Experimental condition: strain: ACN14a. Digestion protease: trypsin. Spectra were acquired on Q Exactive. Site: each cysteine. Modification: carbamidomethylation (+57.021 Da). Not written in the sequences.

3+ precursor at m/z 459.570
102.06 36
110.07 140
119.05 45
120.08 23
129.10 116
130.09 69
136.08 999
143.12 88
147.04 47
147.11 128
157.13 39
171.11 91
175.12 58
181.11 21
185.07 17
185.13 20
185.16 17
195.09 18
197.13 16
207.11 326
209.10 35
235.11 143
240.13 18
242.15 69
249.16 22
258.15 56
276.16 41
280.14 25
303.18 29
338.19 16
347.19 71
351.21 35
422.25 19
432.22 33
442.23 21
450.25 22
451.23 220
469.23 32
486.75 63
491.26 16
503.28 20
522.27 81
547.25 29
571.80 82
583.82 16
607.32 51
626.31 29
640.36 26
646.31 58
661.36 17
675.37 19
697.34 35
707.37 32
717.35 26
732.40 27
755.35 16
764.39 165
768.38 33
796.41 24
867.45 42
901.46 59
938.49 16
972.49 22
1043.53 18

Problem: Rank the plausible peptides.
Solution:
1) YAVAAHGGFGVAEK | 0.99

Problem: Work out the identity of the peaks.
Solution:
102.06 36 imm(E)
110.07 140 imm(H)
119.05 45 unknown
120.08 23 imm(F)
129.10 116 y1-18
130.09 69 y1-17
136.08 999 imm(Y)
143.12 88 internal-AV-28
147.04 47 unknown
147.11 128 y1
157.13 39 unknown
171.11 91 internal-AV
175.12 58 unknown
181.11 21 internal-AH-28
185.07 17 unknown
185.13 20 unknown
185.16 17 unknown
195.09 18 internal-HG
197.13 16 unknown
207.11 326 a2
209.10 35 internal-AH
235.11 143 b2
240.13 18 unknown
242.15 69 internal-AVA
249.16 22 unknown
258.15 56 y2-18
276.16 41 y2
280.14 25 internal-AAH
303.18 29 unknown
338.19 16 unknown
347.19 71 y3
351.21 35 unknown
422.25 19 unknown
432.22 33 unknown
442.23 21 y9-18^2
450.25 22 unknown
451.23 220 y9^2
469.23 32 unknown
486.75 63 y10^2
491.26 16 unknown
503.28 20 y5
522.27 81 y11^2
547.25 29 unknown
571.80 82 y12^2
583.82 16 unknown
607.32 51 y13^2
626.31 29 unknown
640.36 26 unknown
646.31 58 unknown
661.36 17 unknown
675.37 19 unknown
697.34 35 unknown
707.37 32 y7
717.35 26 unknown
732.40 27 unknown
755.35 16 unknown
764.39 165 y8
768.38 33 unknown
796.41 24 unknown
867.45 42 unknown
901.46 59 y9
938.49 16 unknown
972.49 22 y10
1043.53 18 y11

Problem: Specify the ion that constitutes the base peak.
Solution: The ion observed at m/z 136.08 is imm(Y). It represents the immonium ion of tyrosine.

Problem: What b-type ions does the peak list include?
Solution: b2.